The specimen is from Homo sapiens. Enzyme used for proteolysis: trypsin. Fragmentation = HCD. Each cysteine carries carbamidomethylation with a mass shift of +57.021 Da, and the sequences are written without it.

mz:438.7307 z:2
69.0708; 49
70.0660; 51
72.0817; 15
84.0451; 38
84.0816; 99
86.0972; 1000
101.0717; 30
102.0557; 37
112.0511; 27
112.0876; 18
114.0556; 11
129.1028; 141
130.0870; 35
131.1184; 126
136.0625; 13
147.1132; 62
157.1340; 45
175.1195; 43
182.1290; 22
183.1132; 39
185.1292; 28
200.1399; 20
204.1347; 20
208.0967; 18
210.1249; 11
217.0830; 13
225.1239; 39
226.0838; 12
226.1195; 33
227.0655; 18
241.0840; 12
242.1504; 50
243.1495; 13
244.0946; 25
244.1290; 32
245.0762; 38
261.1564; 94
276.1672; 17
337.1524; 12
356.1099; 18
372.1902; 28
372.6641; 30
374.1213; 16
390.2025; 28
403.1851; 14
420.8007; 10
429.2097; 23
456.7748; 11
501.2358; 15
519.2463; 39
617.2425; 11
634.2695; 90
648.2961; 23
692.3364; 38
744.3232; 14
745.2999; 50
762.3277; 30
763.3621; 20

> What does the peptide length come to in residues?
Its length is 8 residues.

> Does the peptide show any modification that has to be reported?
No modification to report.

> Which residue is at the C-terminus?
That is arginine (R).

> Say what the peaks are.
84.0451 is imm. Q-NH3, 86.0972 is imm. L/I, 101.0717 is imm. Q, 112.0876 is imm. R-NH3, 157.1340 is a2+, 175.1195 is y1+, 185.1292 is b2+, 390.2025 is y3+, 692.3364 is y6+, 763.3621 is y7+

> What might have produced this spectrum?
IASNTQSR (high)

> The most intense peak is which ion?
m/z 86.0972 represents imm. L/I, namely the immonium ion of leucine or isoleucine.